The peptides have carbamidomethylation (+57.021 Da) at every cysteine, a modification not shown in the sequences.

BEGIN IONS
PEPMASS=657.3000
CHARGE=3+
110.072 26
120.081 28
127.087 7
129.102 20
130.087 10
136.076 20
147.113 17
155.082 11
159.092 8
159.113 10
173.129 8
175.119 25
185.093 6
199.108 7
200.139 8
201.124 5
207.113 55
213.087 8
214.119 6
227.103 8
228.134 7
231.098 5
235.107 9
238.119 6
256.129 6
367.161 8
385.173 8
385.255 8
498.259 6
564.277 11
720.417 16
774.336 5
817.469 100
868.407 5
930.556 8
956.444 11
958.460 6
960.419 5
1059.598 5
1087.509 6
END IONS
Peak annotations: 147.113 (y1); 774.336 (y6); 958.460 (y8); 1087.509 (y9); 868.407 (y15^2); 235.107 (b2); 129.102 (y1-H2O); 130.087 (y1-NH3); 207.113 (a2); 110.072 (immonium H); 120.081 (immonium F)
Shortlist:
1) SFGPEDHIEALHCQAMK 85%
2) something else 15%
Mods: only the fixed ones
Formula: C84H128N24O27S2
Theoretical neutral mass: 1968.8822 Da
Error: -2.1 ppm
Backbone bonds with an ion: 5 of 16

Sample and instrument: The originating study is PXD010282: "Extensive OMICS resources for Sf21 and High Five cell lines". Species listed for the study: Spodoptera frugiperda and Trichoplusia ni. Peptides were generated by digestion with trypsin. Fragment m/z values are singly charged equivalents where a charge could be assigned, and as recorded otherwise.